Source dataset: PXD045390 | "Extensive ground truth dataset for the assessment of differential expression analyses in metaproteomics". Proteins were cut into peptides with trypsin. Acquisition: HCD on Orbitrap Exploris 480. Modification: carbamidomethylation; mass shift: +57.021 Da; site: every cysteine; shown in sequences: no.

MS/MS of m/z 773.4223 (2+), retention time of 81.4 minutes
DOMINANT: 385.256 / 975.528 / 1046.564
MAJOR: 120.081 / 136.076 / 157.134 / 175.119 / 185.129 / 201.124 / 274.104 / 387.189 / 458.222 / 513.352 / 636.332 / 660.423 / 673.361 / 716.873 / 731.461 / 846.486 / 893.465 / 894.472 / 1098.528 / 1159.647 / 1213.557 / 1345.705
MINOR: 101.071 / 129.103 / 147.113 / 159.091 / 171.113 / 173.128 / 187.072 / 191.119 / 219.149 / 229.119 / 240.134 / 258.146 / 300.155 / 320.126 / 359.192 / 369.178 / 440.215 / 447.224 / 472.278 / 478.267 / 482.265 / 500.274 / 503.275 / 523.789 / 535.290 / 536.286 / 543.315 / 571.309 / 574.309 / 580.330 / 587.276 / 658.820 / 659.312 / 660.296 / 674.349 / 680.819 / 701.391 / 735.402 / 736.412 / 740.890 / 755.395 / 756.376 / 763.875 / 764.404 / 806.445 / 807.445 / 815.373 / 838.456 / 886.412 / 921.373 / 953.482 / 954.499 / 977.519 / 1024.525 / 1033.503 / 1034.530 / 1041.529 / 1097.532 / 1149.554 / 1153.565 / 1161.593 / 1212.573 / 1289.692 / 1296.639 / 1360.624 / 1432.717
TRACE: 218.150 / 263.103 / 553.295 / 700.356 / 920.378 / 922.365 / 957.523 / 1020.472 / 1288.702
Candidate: LSGELAEDAFKPLR (90%)
Mods: none | Molecular formula: C69H112N18O22 | Precursor error: +6.6 ppm | Backbone bonds with an ion: 12 of 13 | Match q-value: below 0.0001 | Observed mass: 1544.830 Da | Order not fixed by the main ion series: P12-L13
What each peak is: [(120.08, "imm. F"), (173.13, "a2"), (175.12, "y1"), (187.07, "GE internal"), (201.12, "b2"), (240.13, "b3-H2O"), (258.15, "b3"), (274.10, "SGE internal"), (300.16, "GEL internal"), (359.19, "a4"), (369.18, "b4-H2O"), (385.26, "y3"), (387.19, "b4"), (472.28, "a5"), (482.27, "b5-H2O"), (500.27, "b5"), (513.35, "y4"), (523.79, "y9²⁺"), (543.32, "a6"), (553.30, "b6-H2O"), (571.31, "b6"), (580.33, "y10²⁺"), (636.33, "y11-NH3²⁺"), (660.42, "y5"), (673.36, "y12²⁺"), (700.36, "b7"), (716.87, "y13²⁺"), (731.46, "y6"), (764.40, "precursor-H2O²⁺"), (815.37, "b8"), (846.49, "y7"), (886.41, "b9"), (957.52, "y8-H2O"), (975.53, "y8"), (1033.50, "b10"), (1046.56, "y9"), (1159.65, "y10"), (1161.59, "b11"), (1288.70, "y11"), (1345.71, "y12")]
Probably co-isolated: IAFDGM[+15.9949]SAVTGPYAK/2 at m/z 772.38, with y1 147.11, b2 185.13, y2 218.15, b4 447.22, y4 478.27, y5 535.29, y7 735.40, y8 806.45, y11 1097.53